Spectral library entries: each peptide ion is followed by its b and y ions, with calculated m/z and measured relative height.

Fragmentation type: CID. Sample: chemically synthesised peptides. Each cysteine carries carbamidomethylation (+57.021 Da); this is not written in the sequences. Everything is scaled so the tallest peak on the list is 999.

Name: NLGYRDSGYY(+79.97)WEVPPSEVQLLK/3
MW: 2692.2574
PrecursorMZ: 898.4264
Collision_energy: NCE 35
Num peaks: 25
457.2713 20 y8^2+
505.7977 599 y9^2+
555.3319 40 y10^2+
600.4079 10 y5
635.2504 10 b10^2+
712.8928 10 y12^2+
719.3471 20 b6
728.2901 80 b11^2+
729.4505 20 y6
792.8114 280 b12^2+
816.4825 20 y7
834.4077 90 y13^2+
842.3456 999 b13^2+
863.4006 10 b8
913.5353 60 y8
1010.5881 919 y9
1047.4357 10 b17^2+
1096.9698 10 b18^2+
1109.6565 60 y10
1233.5725 10 y20^2+
1238.6991 20 y11
1269.4937 40 b10
1274.0833 50 b21^2+
1584.6155 20 b12
1683.6840 130 b13

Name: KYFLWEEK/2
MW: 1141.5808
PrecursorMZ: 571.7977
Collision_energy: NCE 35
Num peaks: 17
276.1554 190 y2
292.1656 103 b2
352.6843 34 y5^2+
405.1980 103 y3
426.2185 17 y6^2+
434.2236 34 b6^2+
439.2340 69 b3
498.7449 310 b7^2+
507.7502 69 y7^2+
552.3181 138 b4
591.2773 224 y4
704.3614 172 y5
738.3973 103 b5
851.4298 706 y6
867.4399 396 b6
996.4825 121 b7
1014.4931 999 y7

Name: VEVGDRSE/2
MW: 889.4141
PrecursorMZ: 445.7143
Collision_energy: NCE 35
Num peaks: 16
229.1183 639 b2
235.0925 20 y2
328.1867 140 b3
328.6718 20 b6^2+
331.6588 80 y6^2+
372.1878 20 b7^2+
385.2082 30 b4
391.1936 20 y3
396.1801 20 y7^2+
500.2351 10 b5
506.2205 40 y4
563.2420 410 y5
656.3362 20 b6
662.3104 999 y6
743.3682 20 b7
791.3530 40 y7

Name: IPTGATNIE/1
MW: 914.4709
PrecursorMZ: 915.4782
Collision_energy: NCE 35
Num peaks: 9
440.2504 150 b5
476.2351 30 y4
541.2980 160 b6
547.2722 10 y5
604.2937 30 y6
655.3409 559 b7
705.3414 100 y7
768.4250 999 b8
802.3941 370 y8

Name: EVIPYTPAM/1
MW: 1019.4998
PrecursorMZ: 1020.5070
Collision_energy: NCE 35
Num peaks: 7
318.1482 100 y3
419.1959 80 y4
602.3184 10 b5
679.3120 999 y6
703.3661 490 b6
792.3961 130 y7
871.4560 70 b8

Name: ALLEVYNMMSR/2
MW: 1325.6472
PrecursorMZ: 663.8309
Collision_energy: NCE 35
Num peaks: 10
298.2125 100 b3
427.2551 220 b4
450.7069 80 y7^2+
515.2283 120 y8^2+
526.3235 10 b5
571.7703 999 y9^2+
628.3123 120 y10^2+
900.4066 629 y7
1029.4492 500 y8
1142.5333 170 y9

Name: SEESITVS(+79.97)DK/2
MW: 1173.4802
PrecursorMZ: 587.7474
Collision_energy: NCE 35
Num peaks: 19
217.0819 430 b2
262.1397 100 y2
315.1307 20 y5^2+
346.1245 280 b3
415.1888 160 y7^2+
429.1381 759 y3
433.1565 160 b4
479.7101 190 y8^2+
528.2065 819 y4
544.2314 240 y9^2+
546.2406 250 b5
629.2542 999 y5
647.2883 120 b6
742.3383 230 y6
746.3567 140 b7
829.3703 500 y7
913.3550 160 b8
958.4129 529 y8
1028.3820 90 b9

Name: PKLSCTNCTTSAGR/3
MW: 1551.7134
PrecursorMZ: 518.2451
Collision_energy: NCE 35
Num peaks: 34
175.1190 36 y1
195.6084 36 y4^2+
226.1550 143 b2
232.1404 71 y2
246.1323 54 y5^2+
296.6561 36 y6^2+
303.1775 143 y3
339.2391 54 b3
344.1783 36 b6^2+
376.6714 125 y7^2+
390.2096 624 y4
401.1998 125 b7^2+
426.2711 143 b4
433.6929 71 y8^2+
481.2151 178 b8^2+
484.2167 89 y9^2+
491.2572 999 y5
531.7390 71 b9^2+
564.2321 196 y10^2+
582.2628 89 b10^2+
586.3018 107 b5
592.3049 571 y6
607.7480 178 y11^2+
625.7788 36 b11^2+
661.2974 161 b12^2+
664.2901 214 y12^2+
687.3494 89 b6
689.8081 89 b13^2+
728.3376 89 y13^2+
752.3356 214 y7
801.3923 125 b7
866.3785 36 y8
961.4230 18 b8
1062.4707 18 b9

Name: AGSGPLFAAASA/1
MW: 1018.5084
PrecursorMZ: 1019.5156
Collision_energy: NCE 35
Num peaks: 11
483.2562 16 b6
537.2667 65 y6
630.3246 197 b7
701.3617 279 b8
747.4036 131 y8
772.3988 393 b9
804.4250 131 y9
843.4359 999 b10
891.4570 82 y10
930.4680 802 b11
948.4785 49 y11

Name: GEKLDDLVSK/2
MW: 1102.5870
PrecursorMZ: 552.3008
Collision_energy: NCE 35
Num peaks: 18
234.1448 50 y2
315.1663 20 b3
333.2133 20 y3
395.2213 10 y7^2+
428.2504 60 b4
446.2973 110 y4
459.2687 290 y8^2+
479.2480 40 b9^2+
523.7900 30 y9^2+
543.2773 999 b5
561.3243 70 y5
658.3043 70 b6
676.3512 150 y6
771.3883 20 b7
789.4352 210 y7
870.4567 60 b8
917.5302 30 y8
957.4888 40 b9